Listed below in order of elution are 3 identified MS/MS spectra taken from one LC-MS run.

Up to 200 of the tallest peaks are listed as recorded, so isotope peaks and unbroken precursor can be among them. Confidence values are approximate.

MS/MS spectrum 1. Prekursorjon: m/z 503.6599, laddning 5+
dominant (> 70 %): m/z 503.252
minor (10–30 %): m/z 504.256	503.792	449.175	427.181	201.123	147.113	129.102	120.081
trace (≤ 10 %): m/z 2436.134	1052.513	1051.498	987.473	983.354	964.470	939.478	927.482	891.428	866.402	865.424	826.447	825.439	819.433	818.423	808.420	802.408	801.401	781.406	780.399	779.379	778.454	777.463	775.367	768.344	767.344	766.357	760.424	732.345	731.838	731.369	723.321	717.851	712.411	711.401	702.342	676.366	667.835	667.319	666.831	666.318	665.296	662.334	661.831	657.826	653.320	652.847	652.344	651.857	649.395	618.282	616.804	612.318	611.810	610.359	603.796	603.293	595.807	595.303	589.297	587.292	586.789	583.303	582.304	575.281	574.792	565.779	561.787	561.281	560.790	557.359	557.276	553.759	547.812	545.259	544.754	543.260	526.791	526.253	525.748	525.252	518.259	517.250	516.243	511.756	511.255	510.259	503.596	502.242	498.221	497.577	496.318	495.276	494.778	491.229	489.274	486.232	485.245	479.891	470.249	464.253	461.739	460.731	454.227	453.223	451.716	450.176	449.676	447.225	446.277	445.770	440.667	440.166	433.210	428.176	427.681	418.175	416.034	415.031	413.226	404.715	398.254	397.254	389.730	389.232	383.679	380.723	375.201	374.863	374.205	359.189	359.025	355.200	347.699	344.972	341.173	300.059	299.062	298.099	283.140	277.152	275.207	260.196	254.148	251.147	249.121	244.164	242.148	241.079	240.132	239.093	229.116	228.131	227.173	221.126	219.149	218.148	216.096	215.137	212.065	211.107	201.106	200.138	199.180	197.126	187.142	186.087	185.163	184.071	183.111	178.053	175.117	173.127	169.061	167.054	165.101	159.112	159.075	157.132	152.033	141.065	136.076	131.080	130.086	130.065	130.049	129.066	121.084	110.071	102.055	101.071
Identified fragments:
147.11 → y1 +K
260.20 → y2 +L
397.25 → y3 +H
496.32 → y4 +V
610.36 → y5 +N
711.40 → y6 +T
825.44 → y7 +N
413.23 → y7^2
939.48 → y8 +N
470.25 → y8^2
526.79 → y9^2 +L
159.08 → b2 +TG
451.72 → b8^2
525.25 → b9^2 +F
574.79 → b10^2 +V
603.29 → b11^2 +G
667.32 → b12^2 +Q
731.84 → b13^2 +E
129.10 → y1-H2O
130.09 → y1-NH3
347.70 → y6-NH3^2
808.42 → y7-NH3
404.72 → y7-NH3^2
461.74 → y8-NH3^2
582.30 → y10-H2O^2
141.07 → b2-H2O
516.24 → b9-H2O^2
565.78 → b10-H2O^2
723.32 → b13-NH3^2
779.38 → b14-H2O^2
131.08 → a2
359.19 → internal KET
101.07 → imm. Q
102.06 → imm. E
110.07 → imm. H
120.08 → imm. F
121.08 → imm. F+i
398.25 → y3+i
732.35 → b13^2+i
826.45 → y7+i
Rank 1: TGDNRKETFVGQELNNTNVHLK [firm]
Mods: none | Mass error: +0.3 ppm | Backbone bonds with an ion: 15 of 21 | Precursor neutral mass: 2513.263 Da

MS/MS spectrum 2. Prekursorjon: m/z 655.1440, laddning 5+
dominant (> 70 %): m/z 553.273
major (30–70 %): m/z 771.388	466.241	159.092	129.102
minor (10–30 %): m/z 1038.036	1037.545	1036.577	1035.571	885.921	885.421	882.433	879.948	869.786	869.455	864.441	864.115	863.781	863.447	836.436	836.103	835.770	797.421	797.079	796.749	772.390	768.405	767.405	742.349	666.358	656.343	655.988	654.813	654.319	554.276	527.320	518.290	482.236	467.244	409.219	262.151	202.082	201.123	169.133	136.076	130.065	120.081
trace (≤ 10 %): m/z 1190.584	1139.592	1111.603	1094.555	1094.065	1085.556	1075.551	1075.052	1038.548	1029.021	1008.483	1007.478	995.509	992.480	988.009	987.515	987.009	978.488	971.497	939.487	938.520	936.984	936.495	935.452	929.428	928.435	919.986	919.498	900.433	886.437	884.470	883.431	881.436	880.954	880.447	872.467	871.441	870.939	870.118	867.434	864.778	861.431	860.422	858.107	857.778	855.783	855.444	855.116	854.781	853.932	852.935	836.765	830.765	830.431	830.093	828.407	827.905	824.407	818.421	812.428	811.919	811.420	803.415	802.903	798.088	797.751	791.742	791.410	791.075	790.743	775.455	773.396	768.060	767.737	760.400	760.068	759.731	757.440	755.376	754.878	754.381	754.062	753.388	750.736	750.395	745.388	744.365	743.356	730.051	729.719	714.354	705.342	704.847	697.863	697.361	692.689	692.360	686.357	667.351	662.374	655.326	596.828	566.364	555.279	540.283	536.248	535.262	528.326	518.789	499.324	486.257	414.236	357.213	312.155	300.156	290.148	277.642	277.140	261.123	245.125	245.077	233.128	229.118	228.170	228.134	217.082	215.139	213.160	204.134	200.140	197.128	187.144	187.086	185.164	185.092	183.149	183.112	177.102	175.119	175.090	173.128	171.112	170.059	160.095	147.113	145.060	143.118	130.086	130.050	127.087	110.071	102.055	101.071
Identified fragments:
175.12 → y1 +R
262.15 → y2 +S
409.22 → y3 +F
466.24 → y4 +G
553.27 → y5 +S
277.14 → y5^2
666.36 → y6 +L
767.41 → y7 +T
882.43 → y8 +D
995.51 → y9 +I
811.42 → y14^2
879.95 → y15^2 +H
936.50 → y16^2 +L
987.01 → y17^2 +T
1037.55 → y18^2 +T
729.72 → y19^3 +L
796.75 → y21^3 +SN
228.17 → b2 +KV
357.21 → b3 +E
414.24 → b4 +G
527.32 → b5 +L
771.39 → b7 +ED
884.47 → b8 +L
971.50 → b9 +S
486.26 → b9^2
1085.56 → b10 +N
759.73 → b20^3
835.77 → b22^3 +ID
869.46 → b23^3 +T
245.13 → y2-NH3
535.26 → y5-H2O
536.25 → y5-NH3
978.49 → y9-NH3
802.90 → y14-NH3^2
870.94 → y15-H2O^2
871.44 → y15-NH3^2
1029.02 → y18-NH3^2
692.36 → b13-NH3^2
499.32 → a5
143.12 → internal GL-CO
145.06 → internal SG
171.11 → internal GL
173.13 → internal LS-CO
183.11 → internal LS-H2O
187.14 → internal LT-CO
197.13 → internal LT-H2O
200.14 → internal NL-CO
201.12 → internal LS
202.08 → internal SN
215.14 → internal LT
217.08 → internal DT
228.13 → internal NL
229.12 → internal VE
245.08 → internal ED
300.16 → internal EGL
101.07 → imm. Q
102.06 → imm. E
110.07 → imm. H
120.08 → imm. F
277.64 → y5^2+i
467.24 → y4+i
528.33 → b5+i
554.28 → y5+i
555.28 → y5+2i
730.05 → y19^3+i
760.07 → b20^3+i
760.40 → b20^3+2i
768.41 → y7+i
772.39 → b7+i
773.40 → b7+2i
797.08 → y21^3+i
811.92 → y14^2+i
812.43 → y14^2+2i
836.10 → b22^3+i
836.44 → b22^3+2i
836.77 → b22^3+3i
869.79 → b23^3+i
870.12 → b23^3+2i
880.45 → y15^2+i
880.95 → y15^2+2i
883.43 → y8+i
987.52 → y17^2+i
988.01 → y17^2+2i
Rank 1: KVEGLEDLSNLTTLHLRDNQIDTLSGFSR [firm]
Mods: none | Mass error: -0.2 ppm | Backbone bonds with an ion: 22 of 28 | Precursor neutral mass: 3270.684 Da

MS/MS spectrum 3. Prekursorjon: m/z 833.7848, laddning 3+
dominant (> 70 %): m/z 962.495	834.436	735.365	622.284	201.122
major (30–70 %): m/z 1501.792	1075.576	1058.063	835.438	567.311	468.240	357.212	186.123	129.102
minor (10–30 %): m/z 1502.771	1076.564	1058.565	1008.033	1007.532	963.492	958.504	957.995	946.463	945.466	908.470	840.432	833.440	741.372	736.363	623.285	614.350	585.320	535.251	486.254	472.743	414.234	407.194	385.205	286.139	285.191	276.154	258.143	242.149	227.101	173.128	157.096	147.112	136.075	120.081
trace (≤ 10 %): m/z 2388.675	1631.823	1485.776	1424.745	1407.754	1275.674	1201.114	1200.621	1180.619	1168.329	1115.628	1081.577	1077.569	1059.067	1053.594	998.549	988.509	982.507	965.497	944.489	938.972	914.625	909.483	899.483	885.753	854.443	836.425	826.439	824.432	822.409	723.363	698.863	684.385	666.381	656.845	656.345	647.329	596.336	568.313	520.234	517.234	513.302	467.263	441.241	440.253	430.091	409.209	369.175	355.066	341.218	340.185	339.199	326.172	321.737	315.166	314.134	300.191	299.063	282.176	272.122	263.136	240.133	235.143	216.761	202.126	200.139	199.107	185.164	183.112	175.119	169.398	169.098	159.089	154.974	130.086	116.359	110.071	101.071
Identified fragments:
147.11 → y1 +K
276.15 → y2 +E
407.19 → y3 +M
535.25 → y4 +Q
622.28 → y5 +S
735.37 → y6 +L
962.50 → y8 +QV
1075.58 → y9 +L
1275.67 → y11 +SI
1501.79 → y13 +PE
908.47 → y16^2 +GKE
958.00 → y17^2 +V
1007.53 → y18^2 +V
1058.06 → y19^2 +T
1200.62 → y22^2 +GN(+0.98)L
157.10 → b2 +VG
272.12 → b3 +N(+0.98)
385.21 → b4 +L
486.25 → b5 +T
585.32 → b6 +V
684.39 → b7 +V
998.55 → b10 +GKE
656.35 → b13^2 +PES
1424.75 → b14 +I
130.09 → y1-NH3
258.14 → y2-H2O
517.23 → y4-H2O
409.21 → y7-NH3^2
944.49 → y8-H2O
945.47 → y8-NH3
472.74 → y8-H2O^2
899.48 → y16-H2O^2
468.24 → b5-H2O
567.31 → b6-H2O
666.38 → b7-H2O
647.33 → b13-H2O^2
824.43 → b16-H2O^2
129.10 → a2
357.21 → a4
173.13 → internal TV-CO
183.11 → internal TV-H2O
186.12 → internal GK
199.11 → internal EP-CO
201.12 → internal TV
227.10 → internal EP
242.15 → internal LQ
285.19 → internal VGK
286.14 → internal GN(+0.98)L
300.19 → internal TVV
314.13 → internal PES
315.17 → internal GKE
341.22 → internal LQV
414.23 → internal VGKE
101.07 → imm. Q
202.13 → internal TV+i
568.31 → b6-H2O+i
623.29 → y5+i
656.85 → b13^2+i
736.36 → y6+i
946.46 → y8-NH3+i
958.50 → y17^2+i
963.49 → y8+i
1008.03 → y18^2+i
1058.57 → y19^2+i
1059.07 → y19^2+2i
1201.11 → y22^2+i
Rank 1: VGN(+0.98)LTVVGKEPESILQVLSQMEK [firm]
Mods: deamidation on N3 | Mass error: +1.0 ppm | Backbone bonds with an ion: 18 of 22 | Precursor neutral mass: 2498.333 Da

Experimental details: The origin of the sample is Homo sapiens. Conditions of this sample: material: ejaculated spermatozoa. Digestion: trypsin. Fragmentation technique: HCD.